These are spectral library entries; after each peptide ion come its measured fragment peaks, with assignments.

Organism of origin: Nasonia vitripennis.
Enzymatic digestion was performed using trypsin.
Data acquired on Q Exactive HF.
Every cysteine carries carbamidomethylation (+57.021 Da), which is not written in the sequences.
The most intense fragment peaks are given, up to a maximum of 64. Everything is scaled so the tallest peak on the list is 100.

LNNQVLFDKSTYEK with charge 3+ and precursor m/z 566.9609
120.081 35 immonium F
129.102 88 y1-H2O
130.086 36 y1-NH3
136.076 100 immonium Y
141.102 12
147.113 58 y1
169.133 19
171.113 14
171.149 58
175.119 37
183.113 20
185.165 24
197.128 24
199.144 20
199.180 14
200.139 12 a2
207.113 12
211.107 13 b2-NH3
215.139 67
228.134 21 b2
233.092 13
243.108 17
243.134 37
249.159 27
260.196 23
274.187 28
304.161 33
343.233 22
410.713 55
411.736 21
473.574 13
509.246 12 y8^2
518.258 15
543.299 13
545.786 19
546.287 39
561.227 23
608.668 13
627.299 13 y5
652.331 23
661.333 26
698.350 16
704.333 23
709.357 12
709.858 43
722.748 15
723.375 29
736.380 12 y12^2
736.881 13 y12^2 iso1
745.886 22
793.394 15 y13^2
819.362 16
820.419 80
856.428 20
870.422 15 y7
891.450 33
892.431 29
898.504 14
906.416 12
912.498 25
933.403 53
1017.494 23 y8
1130.572 29 y9
1229.644 12 y10
How sure: 99%

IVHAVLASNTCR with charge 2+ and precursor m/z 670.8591
102.055 7
110.071 76 immonium H
126.055 6
129.102 100
130.086 17
136.075 8
147.113 22
169.133 29
175.119 26 y1
181.109 7 internal HA-CO
185.165 6 a2
187.071 6
197.128 17
209.103 53 internal HA
218.151 6
226.118 10
228.133 7
232.140 17
244.166 19
247.107 5
308.171 20 internal VHA
315.170 5
332.204 6 b3-H2O
336.166 10
350.218 51 b3
384.227 6
421.255 41 b4
520.324 25 b5
532.791 24
540.343 7
564.782 68 y10^2
569.772 6
637.270 22 y5
661.311 7
708.309 60 y6
709.301 6
821.391 69 y7
920.460 90 y8
991.493 89 y9
1128.554 21 y10
How sure: 99%

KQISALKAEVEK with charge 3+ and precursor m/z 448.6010
101.071 4 immonium Q
101.107 4 a1
102.055 8 immonium E
110.072 8
120.081 6 b2-H2O^2
129.102 100 y1-H2O
130.086 18 y1-NH3
136.076 13
147.112 23 y1
157.096 6
175.119 14
185.164 5
187.143 6
197.164 6
201.086 5
201.123 8
205.099 4
214.155 8
229.118 4
231.643 4
240.135 8 b2-NH3
240.157 6
249.087 25
258.144 7 y2-H2O
276.156 6 y2
289.691 9
292.129 9
304.159 6
307.142 5
360.026 4
361.024 6
362.025 10
364.114 20
375.220 5 y3
377.194 4
378.173 6
385.242 7 internal ISAL
433.202 4
440.712 9
442.925 10 precursor-NH3^3
454.209 6
487.779 7 y9^2
490.275 5
492.228 7
493.275 4
507.298 5
511.285 5 b5-NH3
527.747 6
544.319 8 y10^2
570.261 10
575.306 20 y5
576.302 6
583.266 6
599.343 5 b11^2
599.842 10 y11-NH3^2
608.347 6 y11^2
641.294 8
641.400 7 b6
653.323 4
656.269 17
703.393 9 y6
755.341 15
769.353 16
974.548 5 y9
How sure: 99%

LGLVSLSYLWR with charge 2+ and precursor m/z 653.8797
101.071 4
102.055 6
104.053 8
110.071 9
120.081 47
129.102 20
130.065 21
130.086 9
136.075 29 immonium Y
143.117 8 a2
147.112 12
155.081 3
159.091 10 immonium W
159.112 3 internal VS-CO
170.060 6
171.112 18 b2
173.128 10 internal SL-CO
175.119 17 y1
183.112 3 internal SL-H2O
183.148 3
185.091 5
185.164 18 internal LV-CO
187.089 6
187.107 6 internal VS
187.143 4
199.180 6
201.123 12 internal SL
213.158 9 internal LV
215.139 5
217.134 4
227.102 4
227.174 4
229.117 4
235.092 6
239.174 9
248.160 6
251.149 3
258.143 3
263.085 6
270.180 5 internal GLV
283.142 3
284.195 47 b3
298.176 6
308.195 4
353.218 10
355.270 9
361.194 6 y2
371.227 4
427.288 4
442.302 3
444.278 3
474.282 4 y3
478.273 4
637.347 8 y4
724.375 33 y5
792.417 5
837.460 22 y6
891.490 6
896.426 6
906.470 4
924.489 100 y7
1023.559 39 y8
1136.640 4 y9
1193.684 9
How sure: 99%

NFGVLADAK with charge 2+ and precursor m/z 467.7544
69.071 2
70.066 17
72.082 29 immonium V
74.061 4
84.045 5
84.081 16 immonium K-NH3
86.097 100 immonium L/I
87.056 6 a1
88.040 11 immonium D
101.072 4
102.055 5
104.053 3
110.072 5
116.071 3
120.081 30 immonium F
129.102 27 y1-H2O
130.066 5
130.086 6 y1-NH3
133.043 8
136.076 17
143.118 4
147.113 13 y1
157.134 2
171.113 5
171.149 5
173.128 6
175.087 4
175.119 11
183.113 4
185.165 3
187.144 6
197.129 3
199.181 4
200.139 5 y2-H2O
201.123 5 y2-NH3
215.139 10
217.098 5
218.150 15 y2
234.124 26 a2
243.134 3
249.160 3
262.118 7 b2
270.183 3 internal GVL
287.178 3
288.204 3
300.157 3 internal LAD
319.140 4 b3
323.706 3
333.178 4 y3
392.161 2
404.215 4 y4
459.242 3 precursor-NH3^2
515.289 3
517.299 8 y5
544.298 3
579.811 7
594.335 3
616.365 3 y6
644.335 7
646.409 4
648.378 3
649.386 3
673.388 13 y7
819.493 2
How sure: 99%